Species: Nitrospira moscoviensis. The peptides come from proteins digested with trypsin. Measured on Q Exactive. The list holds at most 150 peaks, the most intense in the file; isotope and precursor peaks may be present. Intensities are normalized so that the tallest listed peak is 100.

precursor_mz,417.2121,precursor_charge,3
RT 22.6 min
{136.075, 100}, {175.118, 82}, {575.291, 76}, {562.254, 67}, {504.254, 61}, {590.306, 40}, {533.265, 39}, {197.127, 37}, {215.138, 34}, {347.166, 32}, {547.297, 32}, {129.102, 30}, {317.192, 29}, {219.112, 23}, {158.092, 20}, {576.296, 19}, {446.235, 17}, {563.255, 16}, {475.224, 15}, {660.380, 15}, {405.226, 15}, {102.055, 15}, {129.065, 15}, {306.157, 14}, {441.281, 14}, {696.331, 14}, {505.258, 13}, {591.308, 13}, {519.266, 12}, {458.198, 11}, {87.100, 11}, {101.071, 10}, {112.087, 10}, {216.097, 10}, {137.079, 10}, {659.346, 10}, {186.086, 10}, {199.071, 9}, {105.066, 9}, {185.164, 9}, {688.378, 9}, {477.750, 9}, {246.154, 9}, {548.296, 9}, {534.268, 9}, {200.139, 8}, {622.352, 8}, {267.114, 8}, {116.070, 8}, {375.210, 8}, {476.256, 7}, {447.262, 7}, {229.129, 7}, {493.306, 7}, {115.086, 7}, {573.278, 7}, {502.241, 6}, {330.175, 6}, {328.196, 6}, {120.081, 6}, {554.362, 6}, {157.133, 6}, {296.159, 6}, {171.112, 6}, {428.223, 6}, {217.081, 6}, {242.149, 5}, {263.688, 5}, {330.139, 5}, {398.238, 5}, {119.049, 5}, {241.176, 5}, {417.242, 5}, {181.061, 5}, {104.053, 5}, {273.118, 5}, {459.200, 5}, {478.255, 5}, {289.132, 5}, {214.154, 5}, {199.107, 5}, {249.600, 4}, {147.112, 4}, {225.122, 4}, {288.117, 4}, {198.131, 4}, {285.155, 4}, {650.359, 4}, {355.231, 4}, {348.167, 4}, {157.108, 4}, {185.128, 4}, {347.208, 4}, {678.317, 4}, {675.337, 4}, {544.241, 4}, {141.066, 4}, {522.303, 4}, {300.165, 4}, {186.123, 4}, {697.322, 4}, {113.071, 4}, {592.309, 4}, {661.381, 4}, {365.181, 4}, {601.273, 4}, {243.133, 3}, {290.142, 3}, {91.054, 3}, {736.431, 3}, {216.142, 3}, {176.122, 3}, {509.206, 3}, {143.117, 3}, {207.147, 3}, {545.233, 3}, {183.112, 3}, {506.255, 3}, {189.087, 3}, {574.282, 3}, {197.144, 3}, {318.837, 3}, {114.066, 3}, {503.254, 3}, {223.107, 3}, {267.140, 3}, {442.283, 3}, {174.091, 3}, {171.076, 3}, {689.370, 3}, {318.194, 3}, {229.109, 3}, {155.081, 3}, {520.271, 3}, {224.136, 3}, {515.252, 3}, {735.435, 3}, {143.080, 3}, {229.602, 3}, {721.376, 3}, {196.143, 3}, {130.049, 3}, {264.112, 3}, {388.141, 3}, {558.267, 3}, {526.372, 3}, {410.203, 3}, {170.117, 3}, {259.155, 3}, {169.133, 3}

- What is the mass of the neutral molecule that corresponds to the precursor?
  1248.614 Da, from (m/z − 1.00728) × 3.

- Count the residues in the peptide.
  Peptide length = 11 residues.

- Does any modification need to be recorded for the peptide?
  No, nothing to report.

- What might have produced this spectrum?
  RFAEAISQGDR (prob. 0.99)

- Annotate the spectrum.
  101.071 (Imm-Q), 102.055 (Imm-E), 112.087 (Imm-R-NH3), 120.081 (Imm-F), 157.108 (y(1)-H2O), 158.092 (y(1)-NH3), 175.118 (y(1)), 176.122 (y(1) isotope), 229.109 (y(4)-H2O 2+), 229.602 (y(4)-NH3 2+), 273.118 (y(2)-NH3), 290.142 (y(2)), 330.139 (y(3)-NH3), 347.166 (y(3)), 348.167 (y(3) isotope), 365.181 (y(7)-NH3 2+), 375.210 (b(3)), 388.141 (internal-SQGD), 458.198 (y(4)-NH3), 459.200 (y(4)-NH3 isotope), 475.224 (y(4)), 476.256 (a(4)), 504.254 (b(4)), 505.258 (b(4) isotope), 544.241 (y(5)-H2O), 545.233 (y(5)-NH3), 547.297 (a(5)), 548.296 (a(5) isotope), 558.267 (b(5)-NH3), 562.254 (y(5)), 563.255 (y(5) isotope), 575.291 (b(5)), 576.296 (b(5) isotope), 660.380 (a(6)), 661.381 (a(6) isotope), 675.337 (y(6)), 688.378 (b(6))
Probable co-eluting peptide: AKQLLYSEAAR (3+, m/z 417.23): 200.139 (b(2)), 246.154 (y(2)), 317.192 (y(3)), 328.196 (b(3)), 441.281 (b(4)), 446.235 (y(4)), 533.265 (y(5)), 554.362 (b(5)), 696.331 (y(6))